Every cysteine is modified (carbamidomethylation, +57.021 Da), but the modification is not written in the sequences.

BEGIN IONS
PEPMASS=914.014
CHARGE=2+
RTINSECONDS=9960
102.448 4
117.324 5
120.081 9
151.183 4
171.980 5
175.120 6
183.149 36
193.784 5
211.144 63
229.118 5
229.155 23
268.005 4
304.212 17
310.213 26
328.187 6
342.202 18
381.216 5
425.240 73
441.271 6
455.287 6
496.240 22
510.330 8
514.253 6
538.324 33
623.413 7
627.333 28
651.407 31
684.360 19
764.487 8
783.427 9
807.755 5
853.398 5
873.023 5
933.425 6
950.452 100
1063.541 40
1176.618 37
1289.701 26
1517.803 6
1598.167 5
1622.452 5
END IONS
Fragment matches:
175.12,y(1) +R
853.40,y(7)
950.45,y(8) +P
1063.54,y(9) +L
1176.62,y(10) +I
1289.70,y(11) +L
1517.80,y(13) +DI
211.14,b(2) +PL
310.21,b(3) +V
425.24,b(4) +D
538.32,b(5) +I
651.41,b(6) +L
764.49,b(7) +I
933.43,y(8)-17
183.15,a(2)
510.33,a(5)
623.41,a(6)
229.12,int. DI
328.19,int. LVD
342.20,int. DIL
441.27,int. LVDI
455.29,int. DILI
Rank 1: PLVDILILPGYVQACR
Match confidence: 0.99
Mods: only the fixed ones
Formula: C84H139N21O22S
Calculated mass: 1826.0124 Da
Intensity explained: 75%
Species: Homo sapiens

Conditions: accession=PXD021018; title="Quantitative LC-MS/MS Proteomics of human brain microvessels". The sample under study is from Homo sapiens. Label-free quantitative proteomics of microvessels isolated from human brain samples to measure drug-metabolizing enzymes, transporters and other proteins for use in physiologically based pharmacokinetic models. The samples are individual donor brains. The proteins were cleaved with trypsin. MS2 spectra: HCD, acquired on Q Exactive HF.